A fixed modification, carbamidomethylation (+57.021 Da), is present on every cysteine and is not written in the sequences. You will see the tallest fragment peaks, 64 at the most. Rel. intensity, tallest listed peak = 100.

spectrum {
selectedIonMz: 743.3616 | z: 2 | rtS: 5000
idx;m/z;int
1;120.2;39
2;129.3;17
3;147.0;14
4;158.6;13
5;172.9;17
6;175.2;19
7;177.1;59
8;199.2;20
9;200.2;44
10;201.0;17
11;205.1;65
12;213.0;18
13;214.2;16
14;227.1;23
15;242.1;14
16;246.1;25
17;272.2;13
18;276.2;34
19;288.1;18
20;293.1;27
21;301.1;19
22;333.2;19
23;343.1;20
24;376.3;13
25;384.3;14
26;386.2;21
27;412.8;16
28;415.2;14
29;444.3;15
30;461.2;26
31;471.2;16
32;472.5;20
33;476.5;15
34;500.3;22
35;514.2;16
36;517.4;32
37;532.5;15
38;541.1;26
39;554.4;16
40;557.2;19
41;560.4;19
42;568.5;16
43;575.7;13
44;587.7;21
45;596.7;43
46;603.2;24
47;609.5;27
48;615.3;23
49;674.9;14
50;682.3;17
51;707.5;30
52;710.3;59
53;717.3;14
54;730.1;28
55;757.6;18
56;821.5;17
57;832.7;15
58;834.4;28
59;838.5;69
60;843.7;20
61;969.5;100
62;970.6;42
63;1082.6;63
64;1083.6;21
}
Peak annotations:
y1 +R 175.2
y2 +A 246.1
y3 +S 333.2
y5 +FE 609.5
y6 +T 710.3
y7 +Q 838.5
y8 +M 969.5
y9 +L 1082.6
b2 +GF 205.1
b3 +A 276.2
b5 +QL 517.4
y4-H2O 444.3
b4-H2O 386.2
b5-NH3 500.3
a2 177.1
a4 376.3
immonium F 120.2
y8+i 970.6
y9+i 1083.6
Suggested sequence: GFAQLMQTFESAR 0.99
Precursor error: +0.3 ppm; Precursor neutral mass: 1484.709 Da; Residues whose order the peaks leave open: G1-F2, F9-E10

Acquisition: The analysed material came from Methylorubrum extorquens PA1. Conditions of this sample: strain: PA1; material: bacterial cells. Enzyme: trypsin. Instrument and fragmentation method: Orbitrap Fusion, HCD. Expect fragment mass errors of up to 0.5 m/z.